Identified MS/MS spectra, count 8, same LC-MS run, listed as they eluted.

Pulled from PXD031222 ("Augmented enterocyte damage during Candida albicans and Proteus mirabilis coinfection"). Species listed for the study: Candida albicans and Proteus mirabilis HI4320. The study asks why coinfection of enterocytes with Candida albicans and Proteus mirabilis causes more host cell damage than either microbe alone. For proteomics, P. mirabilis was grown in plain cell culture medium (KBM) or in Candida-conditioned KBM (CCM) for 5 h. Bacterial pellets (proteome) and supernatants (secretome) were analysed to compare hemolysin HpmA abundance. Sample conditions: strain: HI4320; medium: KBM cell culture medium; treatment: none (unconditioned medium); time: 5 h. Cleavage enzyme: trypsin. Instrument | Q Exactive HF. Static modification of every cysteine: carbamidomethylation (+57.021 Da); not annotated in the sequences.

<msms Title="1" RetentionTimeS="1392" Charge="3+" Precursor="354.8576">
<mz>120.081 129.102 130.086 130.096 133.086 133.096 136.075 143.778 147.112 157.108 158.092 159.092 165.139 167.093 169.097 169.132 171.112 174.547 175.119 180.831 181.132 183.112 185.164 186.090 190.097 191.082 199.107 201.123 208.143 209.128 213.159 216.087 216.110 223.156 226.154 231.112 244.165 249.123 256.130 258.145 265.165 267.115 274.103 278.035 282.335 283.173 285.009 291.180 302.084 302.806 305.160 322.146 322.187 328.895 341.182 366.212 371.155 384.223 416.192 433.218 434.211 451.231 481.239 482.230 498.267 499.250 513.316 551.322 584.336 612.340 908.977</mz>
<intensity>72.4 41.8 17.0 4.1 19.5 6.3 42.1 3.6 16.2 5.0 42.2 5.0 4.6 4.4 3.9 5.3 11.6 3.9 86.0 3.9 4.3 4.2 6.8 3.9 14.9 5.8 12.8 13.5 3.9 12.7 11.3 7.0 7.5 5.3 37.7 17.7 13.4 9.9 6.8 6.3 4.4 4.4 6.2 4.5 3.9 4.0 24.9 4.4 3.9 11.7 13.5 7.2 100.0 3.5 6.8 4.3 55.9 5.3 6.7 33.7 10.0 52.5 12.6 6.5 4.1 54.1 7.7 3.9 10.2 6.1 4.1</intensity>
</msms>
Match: KPTGDIEFR (0.99)
Calculated mass: 1061.5506 Da
Precursor error: +0.4 ppm
Protein's organism: Proteus mirabilis
Neutral mass: 1061.551 Da
Fragment annotation: F immonium (120.08) | y1-H2O (157.11) | y1-NH3 (158.09) | int PT-CO (171.11) | y1 (175.12) | int PT (199.11) | b2-H2O (208.14) | b2-NH3 (209.13) | b2 (226.15) | int PTG (256.13) | int TGD (274.10) | y2-NH3 (305.16) | y2 (322.19) | b4-H2O (366.21) | int PTGD (371.16) | b4 (384.22) | y3-H2O (433.22) | y3 (451.23) | b5-H2O (481.24) | b5 (499.25) | a6 (584.34) | b6 (612.34)

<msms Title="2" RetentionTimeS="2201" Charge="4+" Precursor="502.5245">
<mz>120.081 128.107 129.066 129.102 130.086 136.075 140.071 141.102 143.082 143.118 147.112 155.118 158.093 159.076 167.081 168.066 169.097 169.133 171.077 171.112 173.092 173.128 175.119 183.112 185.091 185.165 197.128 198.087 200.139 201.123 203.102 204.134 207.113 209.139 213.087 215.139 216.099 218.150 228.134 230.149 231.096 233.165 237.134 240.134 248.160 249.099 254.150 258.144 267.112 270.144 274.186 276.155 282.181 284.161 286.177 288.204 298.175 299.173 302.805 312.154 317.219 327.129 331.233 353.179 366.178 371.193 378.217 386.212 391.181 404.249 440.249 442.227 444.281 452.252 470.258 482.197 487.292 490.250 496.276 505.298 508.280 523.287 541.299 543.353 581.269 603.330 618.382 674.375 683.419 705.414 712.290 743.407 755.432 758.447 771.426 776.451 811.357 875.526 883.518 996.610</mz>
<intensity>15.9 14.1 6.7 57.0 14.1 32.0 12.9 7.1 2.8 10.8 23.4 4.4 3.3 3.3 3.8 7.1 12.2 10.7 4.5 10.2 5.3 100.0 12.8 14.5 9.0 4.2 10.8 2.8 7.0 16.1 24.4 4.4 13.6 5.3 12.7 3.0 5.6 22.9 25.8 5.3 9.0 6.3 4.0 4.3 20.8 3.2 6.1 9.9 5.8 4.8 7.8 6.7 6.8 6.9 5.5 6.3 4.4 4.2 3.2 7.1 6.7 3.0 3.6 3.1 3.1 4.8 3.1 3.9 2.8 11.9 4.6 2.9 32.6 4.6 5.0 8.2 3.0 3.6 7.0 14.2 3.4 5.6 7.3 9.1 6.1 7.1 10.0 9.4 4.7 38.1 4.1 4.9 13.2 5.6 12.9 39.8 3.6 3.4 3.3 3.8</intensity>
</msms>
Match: TVTENTEHVIKPDVPVTK (0.90)
Calculated mass: 2006.0684 Da
Precursor error: +0.2 ppm
Protein's organism: Proteus mirabilis
Neutral mass: 2006.069 Da
Fragment annotation: y1-H2O (129.10) | y1-NH3 (130.09) | y1 (147.11) | a2 (173.13) | b2-H2O (183.11) | b2 (201.12) | y2-H2O (230.15) | y2 (248.16) | b3-H2O (284.16) | int PVT (298.18) | int PDV (312.15) | int EHV (366.18) | y7++ (378.22) | int KPDV (440.25) | y4 (444.28) | int NTEH (482.20) | y5 (543.35) | y7 (755.43) | y8 (883.52) | y9 (996.61)
Looks chimeric with: GAVASLTSVAK (2+), giving b2 (129.07) | y2 (218.15) | b3 (228.13) | b4 (299.17) | y3 (317.22) | y4 (404.25) | y5 (505.30) | y6 (618.38) | y7 (705.41) | y8 (776.45)

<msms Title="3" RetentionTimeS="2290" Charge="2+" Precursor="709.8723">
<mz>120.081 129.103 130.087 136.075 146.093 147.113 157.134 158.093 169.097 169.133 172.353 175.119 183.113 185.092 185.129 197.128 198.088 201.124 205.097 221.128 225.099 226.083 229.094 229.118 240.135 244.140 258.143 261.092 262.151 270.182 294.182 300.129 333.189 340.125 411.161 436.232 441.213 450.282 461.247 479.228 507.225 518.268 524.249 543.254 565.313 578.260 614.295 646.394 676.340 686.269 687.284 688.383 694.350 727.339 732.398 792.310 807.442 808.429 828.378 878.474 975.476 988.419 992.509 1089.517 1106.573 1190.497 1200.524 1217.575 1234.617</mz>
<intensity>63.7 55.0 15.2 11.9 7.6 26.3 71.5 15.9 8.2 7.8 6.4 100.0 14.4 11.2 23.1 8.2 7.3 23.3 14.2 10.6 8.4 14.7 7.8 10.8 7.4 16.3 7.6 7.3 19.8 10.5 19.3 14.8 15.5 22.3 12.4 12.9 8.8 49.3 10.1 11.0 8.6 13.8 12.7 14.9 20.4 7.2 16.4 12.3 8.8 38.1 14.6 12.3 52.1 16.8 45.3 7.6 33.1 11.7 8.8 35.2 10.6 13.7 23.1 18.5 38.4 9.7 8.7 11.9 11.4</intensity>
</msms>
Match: ALQNNAIEDFKR (0.99)
Calculated mass: 1417.7314 Da
Precursor error: -0.9 ppm
Protein's organism: Proteus mirabilis
Neutral mass: 1417.730 Da
Fragment annotation: F immonium (120.08) | a2 (157.13) | y1-NH3 (158.09) | y1 (175.12) | b2 (185.13) | int NN (229.09) | int NNA (300.13) | y3 (450.28) | b5-NH3 (524.25) | y4 (565.31) | b11-NH3++ (614.30) | y5-H2O (676.34) | y5 (694.35) | y6 (807.44) | y7 (878.47) | y8-NH3 (975.48) | y8 (992.51) | y9-NH3 (1089.52) | y9 (1106.57) | y10-NH3 (1217.58) | y10 (1234.62)

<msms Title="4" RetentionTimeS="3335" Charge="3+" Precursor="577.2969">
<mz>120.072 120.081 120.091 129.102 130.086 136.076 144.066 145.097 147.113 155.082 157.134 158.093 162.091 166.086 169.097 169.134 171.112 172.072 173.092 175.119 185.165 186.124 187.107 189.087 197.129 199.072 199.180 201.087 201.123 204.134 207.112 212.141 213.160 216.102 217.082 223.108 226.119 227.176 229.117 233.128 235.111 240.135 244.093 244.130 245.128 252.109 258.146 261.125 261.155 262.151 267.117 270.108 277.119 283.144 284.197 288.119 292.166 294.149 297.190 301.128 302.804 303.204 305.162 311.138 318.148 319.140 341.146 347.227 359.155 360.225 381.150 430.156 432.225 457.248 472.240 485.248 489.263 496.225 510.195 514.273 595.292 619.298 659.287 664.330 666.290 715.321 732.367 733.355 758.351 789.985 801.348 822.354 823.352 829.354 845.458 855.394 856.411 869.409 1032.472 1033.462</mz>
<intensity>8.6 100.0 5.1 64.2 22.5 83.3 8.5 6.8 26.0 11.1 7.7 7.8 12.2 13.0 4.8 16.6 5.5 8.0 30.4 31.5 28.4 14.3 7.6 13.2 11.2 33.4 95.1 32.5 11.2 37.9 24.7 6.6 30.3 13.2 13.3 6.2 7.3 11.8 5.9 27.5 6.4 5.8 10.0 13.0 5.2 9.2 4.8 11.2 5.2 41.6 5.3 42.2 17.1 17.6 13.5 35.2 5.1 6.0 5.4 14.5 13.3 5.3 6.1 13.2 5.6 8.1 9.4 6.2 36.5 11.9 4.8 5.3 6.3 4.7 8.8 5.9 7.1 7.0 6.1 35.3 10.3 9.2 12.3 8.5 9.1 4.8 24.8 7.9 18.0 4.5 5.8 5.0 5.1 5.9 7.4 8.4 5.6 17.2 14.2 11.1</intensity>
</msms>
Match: LIDTAAIYHNEEGVGK (0.99)
Calculated mass: 1728.8683 Da
Precursor error: +0.4 ppm
Protein's organism: Proteus mirabilis
Neutral mass: 1728.869 Da
Fragment annotation: y1-H2O (129.10) | y1-NH3 (130.09) | Y immonium (136.08) | y1 (147.11) | y2-H2O (186.12) | y2-NH3 (187.11) | a2 (199.18) | y2 (204.13) | int TAA-H2O (226.12) | b2 (227.18) | int TAA (244.13) | int DTA-H2O (270.11) | int DTA (288.12) | y3 (303.20) | int DTAA (359.16) | y4 (360.23) | int HNE (381.15) | int NEEG (430.16) | y5-NH3 (472.24) | int AIYH (485.25) | y5 (489.26) | int HNEE (510.20) | y7-NH3 (715.32) | y8 (869.41) | y9 (1032.47)

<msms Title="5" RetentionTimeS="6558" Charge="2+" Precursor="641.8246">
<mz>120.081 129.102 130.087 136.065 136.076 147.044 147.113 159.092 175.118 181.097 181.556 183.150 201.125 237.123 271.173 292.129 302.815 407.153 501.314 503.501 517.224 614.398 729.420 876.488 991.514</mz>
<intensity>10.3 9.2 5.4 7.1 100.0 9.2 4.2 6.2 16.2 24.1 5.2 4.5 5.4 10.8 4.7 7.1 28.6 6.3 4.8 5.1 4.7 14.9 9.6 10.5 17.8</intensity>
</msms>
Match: YQDFDINVLR (0.99)
Calculated mass: 1281.6354 Da
Precursor error: -0.5 ppm
Protein's organism: Proteus mirabilis
Neutral mass: 1281.635 Da
Fragment annotation: F immonium (120.08) | Y immonium (136.08) | y1 (175.12) | y2-NH3 (271.17) | b2 (292.13) | b3 (407.15) | y4 (501.31) | y5 (614.40) | y6 (729.42) | y7 (876.49) | y8 (991.51)

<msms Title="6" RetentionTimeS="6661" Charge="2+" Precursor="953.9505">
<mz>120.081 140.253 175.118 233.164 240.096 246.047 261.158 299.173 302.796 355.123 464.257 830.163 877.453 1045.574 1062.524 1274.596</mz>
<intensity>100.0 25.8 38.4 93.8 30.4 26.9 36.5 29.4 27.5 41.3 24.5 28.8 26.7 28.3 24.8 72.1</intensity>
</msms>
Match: FIEQDPDGQNGLEAAFR (0.90)
Calculated mass: 1905.8857 Da
Precursor error: +0.4 ppm
Protein's organism: Proteus mirabilis
Neutral mass: 1905.886 Da
Fragment annotation: F immonium (120.08) | y1 (175.12) | a2 (233.16) | b2 (261.16) | y4 (464.26) | y8 (877.45) | y10 (1062.52) | y12 (1274.60)

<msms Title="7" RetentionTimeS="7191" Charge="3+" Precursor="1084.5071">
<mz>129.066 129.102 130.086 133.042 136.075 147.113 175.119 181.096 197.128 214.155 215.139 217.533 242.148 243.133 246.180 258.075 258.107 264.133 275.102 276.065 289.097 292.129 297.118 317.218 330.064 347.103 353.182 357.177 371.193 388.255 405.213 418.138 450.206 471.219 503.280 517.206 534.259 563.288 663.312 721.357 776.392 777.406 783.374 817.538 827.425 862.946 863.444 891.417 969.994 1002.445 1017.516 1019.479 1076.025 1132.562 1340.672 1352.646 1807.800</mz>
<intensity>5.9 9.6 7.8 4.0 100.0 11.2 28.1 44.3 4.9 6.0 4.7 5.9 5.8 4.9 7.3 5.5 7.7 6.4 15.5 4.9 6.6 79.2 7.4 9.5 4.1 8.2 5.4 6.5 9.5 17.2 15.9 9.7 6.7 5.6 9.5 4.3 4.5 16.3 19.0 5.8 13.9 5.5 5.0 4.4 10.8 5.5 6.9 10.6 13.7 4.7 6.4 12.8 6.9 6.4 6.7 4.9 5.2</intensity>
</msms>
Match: YQLEQGYPSQHLSATQCQIQDICDAAVK (0.99)
Calculated mass: 3250.5023 Da
Precursor error: -0.9 ppm
Protein's organism: Proteus mirabilis
Neutral mass: 3250.499 Da
Fragment annotation: y1-H2O (129.10) | y1-NH3 (130.09) | C(cam) immonium (133.04) | Y immonium (136.08) | y1 (147.11) | int QL-CO (214.16) | int LE-CO (215.14) | int QL (242.15) | int LE (243.13) | y2 (246.18) | int EQ (258.11) | a2 (264.13) | b2-NH3 (275.10) | int CD (276.07) | int QC (289.10) | b2 (292.13) | y3 (317.22) | int CDA (347.10) | int QLE-H2O (353.18) | int IQD (357.18) | int QLE (371.19) | y4 (388.26) | b3 (405.21) | int CDAA (418.14) | int PSQH (450.21) | y5 (503.28) | int QDIC (517.21) | b4 (534.26) | y6 (663.31) | y7 (776.39) | y8 (891.42) | y9-NH3 (1002.45) | y9 (1019.48) | y10 (1132.56) | y16 (1807.80)

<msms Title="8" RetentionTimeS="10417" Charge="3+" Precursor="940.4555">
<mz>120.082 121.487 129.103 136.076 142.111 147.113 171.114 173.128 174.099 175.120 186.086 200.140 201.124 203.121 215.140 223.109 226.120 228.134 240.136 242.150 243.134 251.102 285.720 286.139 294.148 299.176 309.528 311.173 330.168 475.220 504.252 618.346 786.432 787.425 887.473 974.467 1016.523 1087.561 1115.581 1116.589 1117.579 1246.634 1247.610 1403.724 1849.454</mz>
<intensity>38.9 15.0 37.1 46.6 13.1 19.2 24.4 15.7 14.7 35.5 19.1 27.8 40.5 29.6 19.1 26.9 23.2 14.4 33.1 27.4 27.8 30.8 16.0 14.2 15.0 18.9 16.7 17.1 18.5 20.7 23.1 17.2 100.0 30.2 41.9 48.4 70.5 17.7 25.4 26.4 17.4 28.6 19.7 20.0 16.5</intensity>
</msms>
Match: EENKPFDESIEVGVMVETPAAAVMAR (0.90)
Calculated mass: 2818.3517 Da
Precursor error: -2.5 ppm
Protein's organism: Proteus mirabilis
Neutral mass: 2818.345 Da
Fragment annotation: F immonium (120.08) | y1 (175.12) | int PAA (240.14) | int AAV (242.15) | int EVG (286.14) | int PAAA (311.17) | int ESI (330.17) | y6 (618.35) | y8 (786.43) | y9 (887.47) | y10 (1016.52) | y11 (1115.58) | y11 M+1 (1116.59) | y12 (1246.63)